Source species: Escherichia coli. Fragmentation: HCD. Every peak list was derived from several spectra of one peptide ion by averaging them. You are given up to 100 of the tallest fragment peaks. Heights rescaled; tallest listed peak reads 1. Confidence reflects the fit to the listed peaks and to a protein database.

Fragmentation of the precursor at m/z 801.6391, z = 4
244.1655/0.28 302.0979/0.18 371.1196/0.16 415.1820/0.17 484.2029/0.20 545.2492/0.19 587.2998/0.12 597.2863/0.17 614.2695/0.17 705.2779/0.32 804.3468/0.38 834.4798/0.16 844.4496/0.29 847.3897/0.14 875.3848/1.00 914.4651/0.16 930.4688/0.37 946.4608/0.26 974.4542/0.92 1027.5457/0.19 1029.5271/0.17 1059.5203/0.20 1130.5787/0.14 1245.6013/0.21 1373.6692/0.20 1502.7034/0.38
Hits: {"RIC[Carbamidomethyl]DC[Carbamidomethyl]VAVISN[Deamidated]GELIEQDTVSEVFSHPK": "good, 90%"}
PTMs: carbamidomethylation on C3, carbamidomethylation on C5 and deamidation on N11; Chemical formula: C136H219N37O48S2; Theoretical neutral mass: 3202.5275 Da; Matched intensity: 75%; Bonds covered: 12 of 27; From protein: Methionine import ATP-binding protein MetN (metN, P30750); Protein positions: 206-233; Organism: Escherichia coli; Residues whose order the peaks leave open: R1-D4, I9-I15, S21-H26, P27-K28
Fragment matches: 244.17 [y2+] | 302.10 [internal N[Deamidated]GE] | 415.18 [internal N[Deamidated]GEL] | 545.25 [b4+] | 705.28 [b5+] | 804.35 [b6+] | 847.39 [a7+] | 875.38 [b7+] | 930.47 [y8+] | 946.46 [a8+] | 974.45 [b8+] | 1029.53 [y9+] | 1130.58 [y10+] | 1245.60 [y11+] | 1373.67 [y12+] | 1502.70 [y13+]